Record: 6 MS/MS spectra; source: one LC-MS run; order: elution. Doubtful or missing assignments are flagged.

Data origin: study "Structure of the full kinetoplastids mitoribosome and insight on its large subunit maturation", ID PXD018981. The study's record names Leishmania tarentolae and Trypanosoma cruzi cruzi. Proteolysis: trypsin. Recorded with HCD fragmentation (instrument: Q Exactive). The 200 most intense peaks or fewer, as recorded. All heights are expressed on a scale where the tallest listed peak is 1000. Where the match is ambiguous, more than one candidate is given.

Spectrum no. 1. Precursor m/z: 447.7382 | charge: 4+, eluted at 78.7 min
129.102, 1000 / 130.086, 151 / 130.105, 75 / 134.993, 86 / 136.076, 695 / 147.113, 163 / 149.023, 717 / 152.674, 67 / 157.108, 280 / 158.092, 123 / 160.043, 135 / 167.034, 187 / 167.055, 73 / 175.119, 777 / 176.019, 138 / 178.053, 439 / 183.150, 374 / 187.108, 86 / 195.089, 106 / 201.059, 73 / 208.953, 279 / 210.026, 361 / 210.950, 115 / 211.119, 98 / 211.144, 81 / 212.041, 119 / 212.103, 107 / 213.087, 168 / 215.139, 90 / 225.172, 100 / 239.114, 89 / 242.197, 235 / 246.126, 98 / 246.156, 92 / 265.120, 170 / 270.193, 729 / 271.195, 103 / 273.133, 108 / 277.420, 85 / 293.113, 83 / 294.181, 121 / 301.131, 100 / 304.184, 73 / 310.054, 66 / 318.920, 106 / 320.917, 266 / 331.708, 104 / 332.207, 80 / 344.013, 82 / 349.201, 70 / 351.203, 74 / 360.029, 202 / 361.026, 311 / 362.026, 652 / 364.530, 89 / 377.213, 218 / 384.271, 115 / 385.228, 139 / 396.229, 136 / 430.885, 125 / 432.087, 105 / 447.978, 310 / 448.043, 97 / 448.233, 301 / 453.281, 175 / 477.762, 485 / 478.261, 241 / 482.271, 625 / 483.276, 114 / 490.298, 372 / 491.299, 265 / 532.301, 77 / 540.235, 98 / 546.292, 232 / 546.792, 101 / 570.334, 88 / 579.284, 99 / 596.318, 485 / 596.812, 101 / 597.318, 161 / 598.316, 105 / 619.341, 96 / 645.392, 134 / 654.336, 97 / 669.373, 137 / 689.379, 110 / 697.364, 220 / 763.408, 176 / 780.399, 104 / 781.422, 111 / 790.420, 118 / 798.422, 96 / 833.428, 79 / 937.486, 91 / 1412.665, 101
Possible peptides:
1) RLPN[+0.9840]NTHYELFARR (0.75)
2) RLPNN[+0.9840]THYELFARR (0.20)
Ions assigned, assuming the first:
136.08 → imm Y
157.11 → y1-H2O
158.09 → y1-NH3
175.12 → y1
242.20 → a2
270.19 → b2
271.20 → b2+i
331.71 → y5^2
332.21 → y5^2+i
364.53 → y8^3
385.23 → y3-NH3
396.23 → y6^2
477.76 → y7^2
478.26 → y7^2+i
482.27 → b4
483.28 → b4+i
532.30 → y4-NH3
546.29 → y8^2
546.79 → y8^2+i
579.28 → b5-NH3
596.32 → b5
596.81 → y9^2
597.32 → b5+i
598.32 → b5+2i
697.36 → b6
937.49 → y7-NH3

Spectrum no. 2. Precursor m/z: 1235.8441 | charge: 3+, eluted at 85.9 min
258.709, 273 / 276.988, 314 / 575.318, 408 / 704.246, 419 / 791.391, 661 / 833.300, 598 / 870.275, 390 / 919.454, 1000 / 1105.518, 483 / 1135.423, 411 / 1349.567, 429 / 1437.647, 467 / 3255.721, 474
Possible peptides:
1) EGEEMEGAPQTSATTSETSGSAESEDDAGATDSEIAR picked at isotope +2 (0.60)
2) other (0.40)
Ions assigned:
575.32 → y5
791.39 → y7
833.30 → b8
919.45 → y9
1105.52 → y11

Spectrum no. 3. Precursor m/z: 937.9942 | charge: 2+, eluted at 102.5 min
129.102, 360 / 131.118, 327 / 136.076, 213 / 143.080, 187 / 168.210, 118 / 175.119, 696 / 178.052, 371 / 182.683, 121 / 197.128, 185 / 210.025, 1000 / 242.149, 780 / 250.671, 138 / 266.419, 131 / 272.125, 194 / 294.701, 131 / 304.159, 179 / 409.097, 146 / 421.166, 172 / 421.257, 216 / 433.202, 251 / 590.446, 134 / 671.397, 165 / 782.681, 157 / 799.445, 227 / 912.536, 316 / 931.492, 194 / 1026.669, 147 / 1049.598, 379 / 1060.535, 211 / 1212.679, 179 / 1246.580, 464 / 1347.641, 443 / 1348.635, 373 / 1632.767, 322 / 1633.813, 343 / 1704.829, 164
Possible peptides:
1) IQYQEYHLQHLFVR picked at isotope +1 (0.98)
Ions assigned:
136.08 → imm Y
175.12 → y1
242.15 → b2
421.26 → y3
671.40 → y5
799.45 → y6
912.54 → y7
1049.60 → y8
1212.68 → y9

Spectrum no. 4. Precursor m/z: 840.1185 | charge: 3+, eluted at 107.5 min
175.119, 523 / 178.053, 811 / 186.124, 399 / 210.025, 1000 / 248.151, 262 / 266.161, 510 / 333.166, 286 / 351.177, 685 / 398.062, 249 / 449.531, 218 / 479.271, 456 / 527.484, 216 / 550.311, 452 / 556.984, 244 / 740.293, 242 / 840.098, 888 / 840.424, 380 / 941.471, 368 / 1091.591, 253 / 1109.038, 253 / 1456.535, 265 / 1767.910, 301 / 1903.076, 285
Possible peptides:
1) NVHKAHLPTRPLPDYEVVFER picked at isotope +1 (0.80)
2) other (0.20)
Ions assigned:
175.12 → y1
186.12 → a2
333.17 → b3-H2O
351.18 → b3
479.27 → b4
550.31 → b5
941.47 → y7

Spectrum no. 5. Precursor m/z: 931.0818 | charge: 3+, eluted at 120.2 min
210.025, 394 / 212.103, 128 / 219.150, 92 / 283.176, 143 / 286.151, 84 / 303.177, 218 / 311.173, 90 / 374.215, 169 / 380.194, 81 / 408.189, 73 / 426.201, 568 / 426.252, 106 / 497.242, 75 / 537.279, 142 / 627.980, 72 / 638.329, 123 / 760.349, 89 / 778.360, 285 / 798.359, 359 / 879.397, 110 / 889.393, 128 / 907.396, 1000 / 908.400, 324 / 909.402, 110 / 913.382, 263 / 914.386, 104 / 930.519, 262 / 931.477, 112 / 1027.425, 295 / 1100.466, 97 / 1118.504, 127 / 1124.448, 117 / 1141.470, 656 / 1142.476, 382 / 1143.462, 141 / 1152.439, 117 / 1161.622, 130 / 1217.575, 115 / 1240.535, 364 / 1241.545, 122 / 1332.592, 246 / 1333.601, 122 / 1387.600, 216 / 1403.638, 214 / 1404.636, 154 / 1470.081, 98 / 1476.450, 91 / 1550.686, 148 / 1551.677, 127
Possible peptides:
1) EFRDMVEPGGVDAFVNNDC[+57.0215]TYAQR picked at isotope +1 (0.99)
Ions assigned:
212.10 → internal PGG
286.15 → y2-NH3
303.18 → y2
311.17 → internal PGGV
374.22 → y3
426.20 → internal PGGVD
537.28 → y4
638.33 → y5
760.35 → b6-H2O
778.36 → b6
798.36 → y6
889.39 → b7-H2O
907.40 → b7
908.40 → b7+i
909.40 → b7+2i
913.38 → y7
914.39 → y7+i
1027.43 → y8
1100.47 → b10-H2O
1118.50 → b10
1124.45 → y9-NH3
1141.47 → y9
1142.48 → y9+i
1217.58 → b11
1240.54 → y10
1241.55 → y10+i
1332.59 → b12
1333.60 → b12+i
1387.60 → y11
1403.64 → b13
1404.64 → b13+i
1550.69 → b14
1551.68 → b14+i

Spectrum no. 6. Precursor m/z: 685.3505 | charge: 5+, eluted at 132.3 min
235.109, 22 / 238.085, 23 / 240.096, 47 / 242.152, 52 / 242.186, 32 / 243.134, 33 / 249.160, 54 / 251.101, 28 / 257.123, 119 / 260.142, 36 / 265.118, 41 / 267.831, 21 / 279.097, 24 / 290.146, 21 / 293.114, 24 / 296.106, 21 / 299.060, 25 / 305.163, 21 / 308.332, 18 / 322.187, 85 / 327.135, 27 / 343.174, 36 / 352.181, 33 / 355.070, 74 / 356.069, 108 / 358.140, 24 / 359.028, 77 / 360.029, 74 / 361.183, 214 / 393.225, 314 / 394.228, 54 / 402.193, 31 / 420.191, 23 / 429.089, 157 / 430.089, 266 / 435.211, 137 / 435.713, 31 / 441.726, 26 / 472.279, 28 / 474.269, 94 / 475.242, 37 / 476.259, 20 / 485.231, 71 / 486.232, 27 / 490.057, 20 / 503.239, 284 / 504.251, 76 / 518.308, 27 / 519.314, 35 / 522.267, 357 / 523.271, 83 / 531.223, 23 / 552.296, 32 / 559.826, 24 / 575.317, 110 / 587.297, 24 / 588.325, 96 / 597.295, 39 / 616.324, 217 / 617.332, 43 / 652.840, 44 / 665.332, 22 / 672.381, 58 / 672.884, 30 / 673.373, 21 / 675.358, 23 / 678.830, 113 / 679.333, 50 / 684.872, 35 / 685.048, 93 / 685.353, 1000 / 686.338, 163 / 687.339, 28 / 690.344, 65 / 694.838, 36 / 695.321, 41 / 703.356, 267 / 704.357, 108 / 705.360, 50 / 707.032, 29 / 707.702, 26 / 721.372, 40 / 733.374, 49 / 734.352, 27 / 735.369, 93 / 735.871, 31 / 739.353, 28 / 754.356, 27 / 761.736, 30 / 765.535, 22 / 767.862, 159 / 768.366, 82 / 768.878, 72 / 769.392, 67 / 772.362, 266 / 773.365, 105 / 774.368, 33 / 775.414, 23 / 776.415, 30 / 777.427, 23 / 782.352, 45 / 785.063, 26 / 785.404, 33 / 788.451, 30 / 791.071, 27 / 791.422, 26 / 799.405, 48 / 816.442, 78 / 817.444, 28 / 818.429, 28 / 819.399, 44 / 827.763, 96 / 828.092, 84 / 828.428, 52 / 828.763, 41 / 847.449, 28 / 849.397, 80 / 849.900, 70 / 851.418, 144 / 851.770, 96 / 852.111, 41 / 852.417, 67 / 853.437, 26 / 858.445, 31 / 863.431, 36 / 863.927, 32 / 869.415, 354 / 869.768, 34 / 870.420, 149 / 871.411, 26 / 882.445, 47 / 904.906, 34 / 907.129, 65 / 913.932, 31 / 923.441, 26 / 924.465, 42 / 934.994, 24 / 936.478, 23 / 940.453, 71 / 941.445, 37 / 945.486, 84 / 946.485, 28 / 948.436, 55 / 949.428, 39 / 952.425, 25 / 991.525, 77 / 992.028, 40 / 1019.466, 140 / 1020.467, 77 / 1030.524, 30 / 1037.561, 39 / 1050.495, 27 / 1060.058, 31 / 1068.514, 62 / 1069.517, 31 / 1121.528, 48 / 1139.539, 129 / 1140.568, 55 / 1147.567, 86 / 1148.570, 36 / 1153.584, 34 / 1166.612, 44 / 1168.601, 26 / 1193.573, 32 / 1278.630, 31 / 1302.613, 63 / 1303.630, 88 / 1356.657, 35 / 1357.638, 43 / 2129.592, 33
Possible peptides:
1) RGMGTLSIEAPLERDLELHYAQAPSYEAFR picked at isotope +2 (0.99)
Ions assigned:
235.11 → internal YA
243.13 → internal IE
251.10 → internal SY
265.12 → internal YE-CO
293.11 → internal YE
305.16 → y2-NH3
322.19 → y2
352.18 → b7^2
393.23 → y3
394.23 → y3+i
402.19 → b4
435.21 → y7^2
435.71 → y7^2+i
475.24 → a5
485.23 → b5-H2O
486.23 → b5-H2O+i
503.24 → b5
522.27 → y4
523.27 → y4+i
588.33 → a6
616.32 → b6
617.33 → b6+i
675.36 → a7
703.36 → b7
704.36 → b7+i
705.36 → b7+2i
707.03 → b19^3
754.36 → y6-H2O
772.36 → y6
773.37 → y6+i
774.37 → y6+2i
785.06 → b21^3
785.40 → b21^3+i
788.45 → a8
816.44 → b8
817.44 → b8+i
827.76 → b22^3
828.09 → b22^3+i
828.43 → b22^3+2i
828.76 → b22^3+3i
869.42 → y7
870.42 → y7+i
940.45 → y8
945.49 → b9
946.49 → b9+i
991.53 → b18^2
992.03 → b18^2+i
1050.50 → y9-H2O
1060.06 → b19^2
1068.51 → y9
1069.52 → y9+i
1121.53 → y10-H2O
1139.54 → y10
1302.61 → y11